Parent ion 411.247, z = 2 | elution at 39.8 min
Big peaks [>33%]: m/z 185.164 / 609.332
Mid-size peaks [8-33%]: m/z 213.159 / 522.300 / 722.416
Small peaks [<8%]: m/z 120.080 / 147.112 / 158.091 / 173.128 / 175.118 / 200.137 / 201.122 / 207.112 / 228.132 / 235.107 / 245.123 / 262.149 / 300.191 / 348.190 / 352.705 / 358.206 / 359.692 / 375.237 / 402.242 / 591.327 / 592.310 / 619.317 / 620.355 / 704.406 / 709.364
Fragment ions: 175.12 = y1 +R; 262.15 = y2 +S; 375.24 = y3 +L; 522.30 = y4 +F; 609.33 = y5 +S; 722.42 = y6 +L; 213.16 = b2 +VL; 300.19 = b3 +S; 158.09 = y1-NH3; 245.12 = y2-NH3; 358.21 = y3-NH3; 591.33 = y5-H2O; 592.31 = y5-NH3; 704.41 = y6-H2O; 352.71 = y6-H2O²⁺; 185.16 = a2; 402.24 = prec-H2O²⁺; 173.13 = int LS-CO; 201.12 = int LS; 207.11 = int SF-CO; 235.11 = int SF; 348.19 = int LSF; 120.08 = Imm-F
Peptide candidates:
#1 VLSFLSR | firm
Modifications: none
Elemental formula: C38H64N10O10
Backbone bonds with an ion: 6 of 6
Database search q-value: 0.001
Precursor neutral mass: 820.479 Da
Residues whose order the peaks leave open: none

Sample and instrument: The sample is from Caenorhabditis elegans. Recorded for this sample: material: embryos; treatment: heat stress (26 °C); extract: GFP-Trap immunoprecipitation. The proteins underwent trypsin digestion. Recorded with HCD fragmentation (instrument: Orbitrap Exploris 480).